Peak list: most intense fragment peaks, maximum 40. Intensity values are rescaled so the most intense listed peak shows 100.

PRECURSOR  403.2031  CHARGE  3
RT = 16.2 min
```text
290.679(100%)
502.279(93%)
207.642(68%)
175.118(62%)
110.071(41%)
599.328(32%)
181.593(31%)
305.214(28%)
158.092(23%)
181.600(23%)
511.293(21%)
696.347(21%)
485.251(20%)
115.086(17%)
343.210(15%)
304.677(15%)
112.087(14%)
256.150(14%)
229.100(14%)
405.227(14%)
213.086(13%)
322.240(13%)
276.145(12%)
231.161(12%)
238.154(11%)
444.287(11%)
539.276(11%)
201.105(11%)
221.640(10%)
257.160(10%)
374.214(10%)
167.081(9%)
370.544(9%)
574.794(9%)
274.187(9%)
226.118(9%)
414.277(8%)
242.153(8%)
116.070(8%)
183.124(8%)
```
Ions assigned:
immonium H 110.07
immonium R-NH3 112.09
y1-NH3 158.09
y1 175.12
internal-PM-CO 201.11
b1^2+ 221.64
internal-PM 229.10
b2-H3PO4^2+ 256.15
y2-NH3 257.16
y2 274.19
b3-H3PO4^2+ 304.68
intact tag 305.21
prec-H3PO4^3+ 370.54
y3 405.23
a1 414.28
y4-NH3 485.25
y4 502.28
b2-H3PO4 511.29
y5 599.33
Match: (+304.21)-HS(+79.97)PPMVR (prob. 0.99)
Mods: a TMTpro tag on the N-terminus and phosphorylation on S2; Formula: C43[13C]7H84N13[15N]2O15PS; Error: -2.5 ppm; Intensity explained: 52%; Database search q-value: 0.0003; Source protein: Phosphoribosyl pyrophosphate synthase-associated protein 2 (Prpsap2, Q8R574); Residues: 226-232; Protein's organism: Mus musculus; Order taken from the database: none

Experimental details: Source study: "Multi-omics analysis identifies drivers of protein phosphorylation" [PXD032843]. The sample comes from Mus musculus. Digestion was done with trypsin. Fragmentation was done with HCD.